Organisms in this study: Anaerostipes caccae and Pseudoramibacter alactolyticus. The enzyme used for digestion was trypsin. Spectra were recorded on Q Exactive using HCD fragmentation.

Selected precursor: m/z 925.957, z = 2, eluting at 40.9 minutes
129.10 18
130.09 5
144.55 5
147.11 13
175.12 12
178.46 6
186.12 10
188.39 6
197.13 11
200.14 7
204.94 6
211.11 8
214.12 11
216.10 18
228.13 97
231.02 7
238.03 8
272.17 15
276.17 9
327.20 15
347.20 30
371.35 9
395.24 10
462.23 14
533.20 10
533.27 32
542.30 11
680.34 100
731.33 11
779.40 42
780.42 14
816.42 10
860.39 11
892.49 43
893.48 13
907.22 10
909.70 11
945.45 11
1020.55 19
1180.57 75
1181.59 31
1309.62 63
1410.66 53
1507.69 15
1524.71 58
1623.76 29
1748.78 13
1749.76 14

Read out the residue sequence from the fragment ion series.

The 2+ precursor at m/z 925.957 corresponds to a neutral mass of 1849.899 Da.

y series, reading in from the C-terminus, initial value water plus a proton (19.018):
y1 175.12: +156.10 = R
y2 276.17: +101.05 = T
y3 347.20: +71.03 = A
y4 462.23: +115.03 = D
y5 533.27: +71.04 = A
y6 680.34: +147.07 = F
y7 779.40: +99.06 = V
y8 892.49: +113.09 = L/I
y9 1020.55: +128.06 = Q
y10 1180.57: +160.02 = C(+57.02)
y11 1309.62: +129.05 = E
y12 1410.66: +101.04 = T
y13 1524.71: +114.05 = N
y14 1623.76: +99.05 = V
Last y ion to MH+: 227.15 = a gap (could be A + R, or K + V, or L/I + N, or Q + V, in either order)

Series: b; read from: N-terminus; start: a proton (1.007):
b2 228.13: +227.12 = a gap (could be A + R, or L/I + N, or Q + V, in either order)
b3 327.20: +99.07 = V
b5 542.30: +215.10 = a gap (could be N + T, or Q + S, in either order)

These singly charged ions give only part of the sequence: [gap 227.12]VNTEC[+57.0215]QLVFADATR. Read L as L or I.

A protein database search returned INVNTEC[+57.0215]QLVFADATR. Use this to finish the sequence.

IN weighs 227.127, for the gap of 227.12.
Whole peptide: calculated 1849.899 Da, measured 1849.899.

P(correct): 0.99
Fragment matches:
175.12	y1
276.17	y2
347.20	y3
462.23	y4
533.27	y5
680.34	y6
779.40	y7
892.49	y8
1020.55	y9
1180.57	y10
1309.62	y11
1410.66	y12
1524.71	y13
1623.76	y14
228.13	b2
327.20	b3
542.30	b5
1507.69	y13-NH3
211.11	b2-NH3
200.14	a2
186.12	internal NV-CO
214.12	internal NV
216.10	internal NT